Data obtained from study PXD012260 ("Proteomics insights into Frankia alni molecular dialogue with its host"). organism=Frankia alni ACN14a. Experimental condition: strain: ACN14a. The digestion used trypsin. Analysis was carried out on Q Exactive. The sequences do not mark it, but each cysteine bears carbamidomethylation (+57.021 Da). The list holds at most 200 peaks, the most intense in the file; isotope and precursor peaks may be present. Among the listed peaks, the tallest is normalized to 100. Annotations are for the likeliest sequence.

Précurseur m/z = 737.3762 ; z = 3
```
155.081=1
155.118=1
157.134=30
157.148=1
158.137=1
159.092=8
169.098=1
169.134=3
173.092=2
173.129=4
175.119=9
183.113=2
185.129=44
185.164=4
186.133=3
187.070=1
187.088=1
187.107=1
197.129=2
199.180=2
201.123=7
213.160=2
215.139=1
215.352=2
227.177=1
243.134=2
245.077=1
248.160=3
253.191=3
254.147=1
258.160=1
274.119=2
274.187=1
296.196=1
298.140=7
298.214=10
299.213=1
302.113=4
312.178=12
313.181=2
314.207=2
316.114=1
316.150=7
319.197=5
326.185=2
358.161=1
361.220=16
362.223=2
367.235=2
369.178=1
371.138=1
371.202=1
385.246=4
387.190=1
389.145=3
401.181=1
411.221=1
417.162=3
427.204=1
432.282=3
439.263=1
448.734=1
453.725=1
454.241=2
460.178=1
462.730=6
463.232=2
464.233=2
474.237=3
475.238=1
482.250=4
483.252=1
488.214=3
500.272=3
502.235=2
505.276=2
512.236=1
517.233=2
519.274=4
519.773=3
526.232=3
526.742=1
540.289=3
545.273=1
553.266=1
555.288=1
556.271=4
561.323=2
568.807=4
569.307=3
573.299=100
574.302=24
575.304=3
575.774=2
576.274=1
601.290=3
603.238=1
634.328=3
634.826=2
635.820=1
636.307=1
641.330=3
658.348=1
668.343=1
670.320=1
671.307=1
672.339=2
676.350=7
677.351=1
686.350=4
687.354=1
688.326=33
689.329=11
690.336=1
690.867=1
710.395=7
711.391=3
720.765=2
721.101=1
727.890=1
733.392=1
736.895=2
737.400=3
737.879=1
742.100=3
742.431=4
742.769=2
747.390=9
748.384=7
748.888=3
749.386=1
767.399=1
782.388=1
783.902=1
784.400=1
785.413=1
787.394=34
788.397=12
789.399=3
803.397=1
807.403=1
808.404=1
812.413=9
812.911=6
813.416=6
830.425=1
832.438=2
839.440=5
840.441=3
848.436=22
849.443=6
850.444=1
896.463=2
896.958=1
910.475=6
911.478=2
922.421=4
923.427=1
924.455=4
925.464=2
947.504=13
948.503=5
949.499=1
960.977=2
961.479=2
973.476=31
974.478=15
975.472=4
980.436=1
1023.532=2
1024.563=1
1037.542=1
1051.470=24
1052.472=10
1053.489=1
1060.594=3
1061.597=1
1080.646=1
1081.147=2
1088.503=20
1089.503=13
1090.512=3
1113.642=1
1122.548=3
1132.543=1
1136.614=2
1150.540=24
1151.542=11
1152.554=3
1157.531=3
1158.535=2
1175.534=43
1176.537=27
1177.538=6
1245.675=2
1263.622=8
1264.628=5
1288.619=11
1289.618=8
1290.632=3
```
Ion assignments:
248.160	y2+
319.197	y3+
432.282	y4+
561.323	y5+
676.350	y6+
747.390	y7+
848.436	y8+
947.504	y9+
1060.594	y10+
807.403	b8+
922.421	b9+
1051.470	b10+
526.232	b10++
1150.540	b11+
575.774	b11++
1263.622	b12+
658.348	y6-H2O+
830.425	y8-H2O+
517.233	b10-H2O++
1122.548	a11+
576.274	b11++ iso1
677.351	y6+ iso1
808.404	b8+ iso1
849.443	y8+ iso1
850.444	y8+ iso2
923.427	b9+ iso1
948.503	y9+ iso1
949.499	y9+ iso2
1052.472	b10+ iso1
1061.597	y10+ iso1
1151.542	b11+ iso1
1152.554	b11+ iso2
1264.628	b12+ iso1
Best hit: AATTHPDIDEVLVTADEIATK
How sure: secure
Next best: none
Chemical formula: C95H156N24O36 | Monoisotopic mass: 2209.1114 Da | Error: -2.1 ppm | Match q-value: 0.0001 | Protein's organism: Frankia alni | Residues whose order the peaks leave open: A1-I8, T20-K21